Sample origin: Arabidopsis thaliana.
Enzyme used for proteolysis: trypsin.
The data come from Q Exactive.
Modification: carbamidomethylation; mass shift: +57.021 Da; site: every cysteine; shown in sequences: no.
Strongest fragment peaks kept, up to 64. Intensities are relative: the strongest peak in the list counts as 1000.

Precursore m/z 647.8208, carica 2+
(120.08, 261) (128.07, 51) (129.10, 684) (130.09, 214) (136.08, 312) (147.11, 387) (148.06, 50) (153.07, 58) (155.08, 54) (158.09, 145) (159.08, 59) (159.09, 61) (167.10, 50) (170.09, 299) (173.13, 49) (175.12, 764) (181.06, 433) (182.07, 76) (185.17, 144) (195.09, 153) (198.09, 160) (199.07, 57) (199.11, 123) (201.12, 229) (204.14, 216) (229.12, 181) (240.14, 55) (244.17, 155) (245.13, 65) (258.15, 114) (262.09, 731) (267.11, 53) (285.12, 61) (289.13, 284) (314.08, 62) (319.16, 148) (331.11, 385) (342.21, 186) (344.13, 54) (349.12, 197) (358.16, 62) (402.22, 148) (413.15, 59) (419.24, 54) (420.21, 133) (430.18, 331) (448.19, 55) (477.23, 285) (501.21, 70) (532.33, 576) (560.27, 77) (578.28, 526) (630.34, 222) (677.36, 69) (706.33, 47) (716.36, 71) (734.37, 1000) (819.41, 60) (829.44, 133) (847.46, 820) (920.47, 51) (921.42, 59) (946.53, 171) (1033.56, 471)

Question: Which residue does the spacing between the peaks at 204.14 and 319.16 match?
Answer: Gap of 115.02 observed, consistent with residue mass 115.03 for aspartate (D).

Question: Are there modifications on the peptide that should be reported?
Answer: Yes (oxidation on M2).

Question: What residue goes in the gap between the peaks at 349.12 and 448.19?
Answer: Between the peaks lies a gap of 99.07, matching valine (V), for which the residue mass is 99.07.

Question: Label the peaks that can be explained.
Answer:
* 147.11 = y1
* 204.14 = y2
* 319.16 = y3
* 420.21 = y4
* 477.23 = y5
* 578.28 = y6
* 677.36 = y7
* 734.37 = y8
* 847.46 = y9
* 946.53 = y10
* 1033.56 = y11
* 262.09 = b2
* 349.12 = b3
* 448.19 = b4
* 129.10 = y1-H2O
* 130.09 = y1-NH3
* 560.27 = y6-H2O
* 716.36 = y8-H2O
* 829.44 = y9-H2O
* 198.09 = b2-CH4SO
* 285.12 = b3-CH4SO
* 331.11 = b3-H2O
* 430.18 = b4-H2O
* 159.08 = internal TG
* 173.13 = internal VT-CO
* 201.12 = internal VT
* 240.14 = internal GVT-H2O
* 258.15 = internal GVT

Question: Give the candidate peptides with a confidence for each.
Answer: NM(ox)SVIGVTGTDGK
Posterior probability: 0.99
Lower-ranked matches: none in contention

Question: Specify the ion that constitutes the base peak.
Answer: The peak at m/z 734.37 is y8: the last 8 residues (GVTGTDGK), charge 1+.

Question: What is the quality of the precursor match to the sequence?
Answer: The m/z calculates to 647.8190, so the error is +2.8 ppm.

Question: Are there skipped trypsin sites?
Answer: None were missed.